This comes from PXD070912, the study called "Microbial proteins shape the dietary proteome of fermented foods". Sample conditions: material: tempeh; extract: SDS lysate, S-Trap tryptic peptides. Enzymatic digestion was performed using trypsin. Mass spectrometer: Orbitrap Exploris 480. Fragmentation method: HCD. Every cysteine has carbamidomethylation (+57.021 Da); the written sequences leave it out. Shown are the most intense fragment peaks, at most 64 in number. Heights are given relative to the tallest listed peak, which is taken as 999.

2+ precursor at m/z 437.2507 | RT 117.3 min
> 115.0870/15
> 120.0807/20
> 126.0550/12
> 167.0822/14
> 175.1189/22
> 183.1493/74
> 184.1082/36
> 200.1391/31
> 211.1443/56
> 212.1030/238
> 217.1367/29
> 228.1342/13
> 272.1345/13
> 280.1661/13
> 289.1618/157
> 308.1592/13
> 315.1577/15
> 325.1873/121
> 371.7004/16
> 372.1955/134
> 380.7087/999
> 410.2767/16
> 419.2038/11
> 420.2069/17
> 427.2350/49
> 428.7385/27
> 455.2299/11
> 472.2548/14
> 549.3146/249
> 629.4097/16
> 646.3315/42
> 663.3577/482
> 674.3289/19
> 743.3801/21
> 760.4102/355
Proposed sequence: IPNLFGGR
Assignment confidence: highly likely
Mods: none
Elemental formula: C40H64N12O10
Monoisotopic mass: 872.4868 Da
Error: +0.0 ppm
Intensity explained: 93%
Bond coverage: 5 of 7
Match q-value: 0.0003
Observed mass: 872.487 Da
Peptide ends: one end was not made by the enzyme
Order not fixed by the main ion series: L4-F5
Fragment matches: 175.1189 [y(1)+], 289.1618 [y(3)+], 549.3146 [y(5)+], 663.3577 [y(6)+], 760.4102 [y(7)+], 380.7087 [y(7)++], 211.1443 [b(2)+], 325.1873 [b(3)+], 272.1345 [y(3)-NH3+], 419.2038 [y(4)-NH3+], 646.3315 [y(6)-NH3+], 743.3801 [y(7)-NH3+], 372.1955 [y(7)-NH3++], 308.1592 [b(3)-NH3+], 183.1493 [a(2)+], 428.7385 [prec-NH3++], 184.1082 [int PN-CO], 200.1391 [int NL-CO], 212.1030 [int PN], 228.1342 [int NL], 472.2548 [int PNLF], 120.0807 [Imm-F]